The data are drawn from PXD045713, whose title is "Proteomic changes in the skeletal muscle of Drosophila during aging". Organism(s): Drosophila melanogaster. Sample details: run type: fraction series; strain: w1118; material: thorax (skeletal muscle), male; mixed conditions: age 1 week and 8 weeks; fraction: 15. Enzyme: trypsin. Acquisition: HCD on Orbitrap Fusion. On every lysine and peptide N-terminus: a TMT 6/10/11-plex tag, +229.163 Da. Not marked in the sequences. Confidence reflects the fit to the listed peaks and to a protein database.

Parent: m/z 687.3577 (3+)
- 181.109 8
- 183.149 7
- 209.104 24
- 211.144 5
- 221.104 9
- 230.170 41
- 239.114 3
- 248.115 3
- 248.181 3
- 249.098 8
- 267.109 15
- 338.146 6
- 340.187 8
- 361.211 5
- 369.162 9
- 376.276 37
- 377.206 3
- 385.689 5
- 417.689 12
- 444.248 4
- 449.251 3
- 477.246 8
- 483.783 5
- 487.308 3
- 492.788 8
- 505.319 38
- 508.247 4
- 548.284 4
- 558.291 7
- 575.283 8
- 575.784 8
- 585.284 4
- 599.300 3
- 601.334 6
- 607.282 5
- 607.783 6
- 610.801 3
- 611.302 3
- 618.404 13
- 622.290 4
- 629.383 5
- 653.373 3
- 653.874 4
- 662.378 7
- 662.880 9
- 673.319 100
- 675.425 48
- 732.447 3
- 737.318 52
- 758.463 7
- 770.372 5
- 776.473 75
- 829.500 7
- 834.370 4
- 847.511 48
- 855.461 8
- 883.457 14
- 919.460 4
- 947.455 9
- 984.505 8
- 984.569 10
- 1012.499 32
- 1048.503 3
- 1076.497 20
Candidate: MM[Oxidation]NDPLEHATGIEK (confidence 60%); or M[Oxidation]MNDPLEHATGIEK (confidence 35%)
Positional isomers that this scan does not fully resolve.
From protein: RH49324p (COX5B, Q86NN8)
Residues: 62-75
Protein's organism: Drosophila melanogaster
Fragment ions for the leading candidate: 181.11 [int HA-CO]; 183.15 [int PL-CO]; 209.10 [int HA]; 211.14 [int PL]; 230.17 [cleaved tag]; 239.11 [int EH-CO]; 249.10 [int EH-H2O]; 267.11 [int EH]; 338.15 [int EHA]; 340.19 [int PLE]; 361.21 [b1]; 376.28 [y1]; 444.25 [b2-CH4SO]; 477.25 [int PLEH]; 483.78 [y7-H2O++]; 487.31 [y2-H2O]; 492.79 [y7++]; 505.32 [y2]; 508.25 [b2]; 548.28 [int PLEHA]; 558.29 [b3-CH4SO]; 607.28 [b8++]; 607.78 [b8++ iso1]; 618.40 [y3]; 622.29 [b3]; 653.37 [y10-H2O++]; 653.87 [y10-H2O++ iso1]; 662.38 [y10++]; 662.88 [y10++ iso1]; 673.32 [b4-CH4SO]; 675.43 [y4]; 737.32 [b4]; 758.46 [y5-H2O]; 770.37 [b5-CH4SO]; 776.47 [y5]; 829.50 [y6-H2O]; 834.37 [b5]; 847.51 [y6]; 883.46 [b6-CH4SO]; 919.46 [a6]; 947.46 [b6]; 984.57 [y7]; 1012.50 [b7-CH4SO]; 1048.50 [a7]; 1076.50 [b7]